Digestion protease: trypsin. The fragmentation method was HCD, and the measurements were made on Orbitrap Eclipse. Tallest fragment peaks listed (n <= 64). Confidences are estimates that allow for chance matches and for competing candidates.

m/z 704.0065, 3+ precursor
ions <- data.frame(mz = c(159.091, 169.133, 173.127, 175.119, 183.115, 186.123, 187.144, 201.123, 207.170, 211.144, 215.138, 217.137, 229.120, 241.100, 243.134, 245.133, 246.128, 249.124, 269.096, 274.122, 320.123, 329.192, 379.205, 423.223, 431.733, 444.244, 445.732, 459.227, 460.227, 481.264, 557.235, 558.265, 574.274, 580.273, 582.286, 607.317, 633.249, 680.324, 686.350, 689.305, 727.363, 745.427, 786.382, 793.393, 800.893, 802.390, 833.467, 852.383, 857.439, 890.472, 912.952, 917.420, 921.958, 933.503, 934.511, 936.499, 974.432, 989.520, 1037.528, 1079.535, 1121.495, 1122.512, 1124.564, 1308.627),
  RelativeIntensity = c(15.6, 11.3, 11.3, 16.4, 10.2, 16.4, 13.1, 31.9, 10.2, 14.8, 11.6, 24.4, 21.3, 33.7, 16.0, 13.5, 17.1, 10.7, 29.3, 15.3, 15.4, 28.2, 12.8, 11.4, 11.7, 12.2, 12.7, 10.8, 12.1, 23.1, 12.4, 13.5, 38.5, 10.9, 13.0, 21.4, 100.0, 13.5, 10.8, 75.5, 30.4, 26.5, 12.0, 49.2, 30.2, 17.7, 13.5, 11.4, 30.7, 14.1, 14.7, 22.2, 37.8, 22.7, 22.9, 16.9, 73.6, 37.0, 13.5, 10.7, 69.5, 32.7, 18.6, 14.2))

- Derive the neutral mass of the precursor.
  2108.998 Da, which is the difference m/z − 1.00728 multiplied by 3.

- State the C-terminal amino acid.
  Arginine (R)

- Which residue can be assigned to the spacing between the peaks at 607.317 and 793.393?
  A difference of 186.076 is observed; it matches tryptophan (W), residue mass 186.079.

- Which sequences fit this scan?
  LDQLHWPVFGDLDNMGPR
Match confidence: confident

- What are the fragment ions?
  689.305	y6
974.432	y9
1121.495	y10
793.393	b6
574.274	y5
989.520	b8
201.123	a2
329.192	y3
917.420	y8
607.317	b5
229.120	b2
802.390	y7
175.119	y1
159.091	imm W
320.123	internal-FGD
1308.627	b11
445.732	b7^2
460.227	y4

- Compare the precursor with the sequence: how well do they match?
  -5.9 ppm, based on a calculated m/z of 704.0107.

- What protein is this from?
  Eukaryotic elongation factor 2 kinase (I79_023295, G3IHK4), residues 428 to 445 (not unique: other genes encoding it, 2).